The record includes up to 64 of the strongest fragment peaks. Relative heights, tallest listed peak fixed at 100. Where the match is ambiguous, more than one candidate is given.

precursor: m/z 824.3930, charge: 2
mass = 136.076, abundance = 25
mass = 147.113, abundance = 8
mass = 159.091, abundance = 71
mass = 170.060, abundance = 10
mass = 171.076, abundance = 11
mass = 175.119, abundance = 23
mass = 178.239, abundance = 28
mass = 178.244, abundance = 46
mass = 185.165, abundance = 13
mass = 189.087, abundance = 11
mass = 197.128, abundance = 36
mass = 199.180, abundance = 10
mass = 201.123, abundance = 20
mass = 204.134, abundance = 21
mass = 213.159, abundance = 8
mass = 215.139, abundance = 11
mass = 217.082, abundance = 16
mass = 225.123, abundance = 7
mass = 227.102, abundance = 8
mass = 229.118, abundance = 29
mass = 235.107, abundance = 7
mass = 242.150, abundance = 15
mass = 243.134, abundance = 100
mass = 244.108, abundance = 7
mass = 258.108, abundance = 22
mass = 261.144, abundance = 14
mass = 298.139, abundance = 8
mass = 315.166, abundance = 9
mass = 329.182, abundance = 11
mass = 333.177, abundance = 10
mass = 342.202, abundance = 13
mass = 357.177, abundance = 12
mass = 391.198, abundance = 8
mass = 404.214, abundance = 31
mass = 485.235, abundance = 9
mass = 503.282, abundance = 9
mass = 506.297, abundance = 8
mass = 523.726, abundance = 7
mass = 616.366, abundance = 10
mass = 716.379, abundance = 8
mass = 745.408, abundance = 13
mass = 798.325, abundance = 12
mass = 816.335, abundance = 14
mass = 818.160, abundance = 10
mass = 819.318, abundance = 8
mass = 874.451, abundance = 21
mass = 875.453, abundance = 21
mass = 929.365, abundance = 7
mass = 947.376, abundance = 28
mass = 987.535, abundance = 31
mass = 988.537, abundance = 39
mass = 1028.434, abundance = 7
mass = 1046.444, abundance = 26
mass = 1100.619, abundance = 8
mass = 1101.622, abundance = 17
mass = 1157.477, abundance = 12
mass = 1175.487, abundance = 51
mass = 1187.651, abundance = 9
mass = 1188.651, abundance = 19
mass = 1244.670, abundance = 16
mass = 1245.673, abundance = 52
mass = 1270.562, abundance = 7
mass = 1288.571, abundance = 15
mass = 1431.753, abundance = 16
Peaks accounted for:
y2: 261.144
b3: 258.108
b4: 357.177
b5: 485.235
b8: 816.335
b9: 947.376
b10: 1046.444
b11: 1175.487
b12: 1288.571
y2-H2O: 243.134
y3-H2O: 342.202
b8-H2O: 798.325
b9-H2O: 929.365
b10-H2O: 1028.434
b11-H2O: 1157.477
b12-H2O: 1270.562
a4: 329.182
Rank 1: ADAVQDSEMVELVEL, probability 99%
Modifications: none
Molecular formula: C69H114N16O28S
Theoretical neutral mass: 1646.7709 Da
Matched intensity: 30%
Cleavages seen: 9 of 14
Organism: Homo sapiens
Peptide ends: one end was not made by the enzyme

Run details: Source species: Homo sapiens. Recorded for this sample: material: post mortem brain cortex. The digestion used trypsin. These are HCD spectra acquired on Orbitrap Fusion Lumos.